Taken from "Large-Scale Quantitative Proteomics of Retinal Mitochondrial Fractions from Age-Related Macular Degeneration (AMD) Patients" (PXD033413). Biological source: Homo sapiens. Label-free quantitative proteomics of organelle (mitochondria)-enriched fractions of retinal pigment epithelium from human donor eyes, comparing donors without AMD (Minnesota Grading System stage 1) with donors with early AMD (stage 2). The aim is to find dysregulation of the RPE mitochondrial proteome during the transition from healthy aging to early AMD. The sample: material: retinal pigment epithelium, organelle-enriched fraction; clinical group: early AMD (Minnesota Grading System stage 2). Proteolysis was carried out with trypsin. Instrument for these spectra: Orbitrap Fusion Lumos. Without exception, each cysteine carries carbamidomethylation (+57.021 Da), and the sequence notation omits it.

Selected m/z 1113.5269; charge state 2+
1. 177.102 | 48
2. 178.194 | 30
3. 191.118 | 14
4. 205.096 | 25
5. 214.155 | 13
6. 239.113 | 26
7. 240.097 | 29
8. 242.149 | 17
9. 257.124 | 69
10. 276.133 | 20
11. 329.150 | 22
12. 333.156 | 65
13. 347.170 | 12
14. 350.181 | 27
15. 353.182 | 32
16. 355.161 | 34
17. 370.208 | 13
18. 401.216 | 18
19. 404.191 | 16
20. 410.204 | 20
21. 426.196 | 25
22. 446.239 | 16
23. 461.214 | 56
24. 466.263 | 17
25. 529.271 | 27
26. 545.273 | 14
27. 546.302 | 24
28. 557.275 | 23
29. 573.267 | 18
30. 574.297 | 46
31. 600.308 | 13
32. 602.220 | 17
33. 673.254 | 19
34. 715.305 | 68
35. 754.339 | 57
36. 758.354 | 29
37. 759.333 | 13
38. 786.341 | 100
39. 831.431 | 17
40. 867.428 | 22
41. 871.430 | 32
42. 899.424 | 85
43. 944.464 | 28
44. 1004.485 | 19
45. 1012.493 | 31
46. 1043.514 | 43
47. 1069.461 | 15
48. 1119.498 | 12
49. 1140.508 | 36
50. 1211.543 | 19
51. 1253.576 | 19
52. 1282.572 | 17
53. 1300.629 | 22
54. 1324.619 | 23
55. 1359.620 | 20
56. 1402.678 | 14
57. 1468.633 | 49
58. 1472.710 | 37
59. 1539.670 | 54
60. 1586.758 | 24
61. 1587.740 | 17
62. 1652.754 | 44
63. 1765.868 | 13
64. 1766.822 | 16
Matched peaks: 329.150: y2 +FY, 754.339: y6, 867.428: y7 +L, 1004.485: y8 +H, 1119.498: y9 +D, 1282.572: y10 +Y, 1468.633: y12 +GE, 1539.670: y13 +A, 1652.754: y14 +L, 205.096: b2 +GF, 333.156: b3 +Q, 461.214: b4 +Q, 574.297: b5 +I, 1359.620: b12, 1472.710: b13 +L, 557.275: b5-NH3, 177.102: a2, 546.302: a5, 242.149: int. LAG, 347.170: int. QAF, 355.161: int. PEQ, 370.208: int. QQI, 404.191: int. FQQ, 426.196: int. PEQA, 573.267: int. PEQAF
Best match: GFQQILAGEYDHLPEQAFY, 99%
Modified residues: none
Molecular formula: C104H144N24O31
Precursor mass error: -1.7 ppm
Share of listed intensity explained: 42%
Backbone bonds with an ion: 12 of 18
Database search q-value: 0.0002
Organism: Homo sapiens
Order not fixed by the main ion series: G1-F2, G8-E9, P14-A17, F18-Y19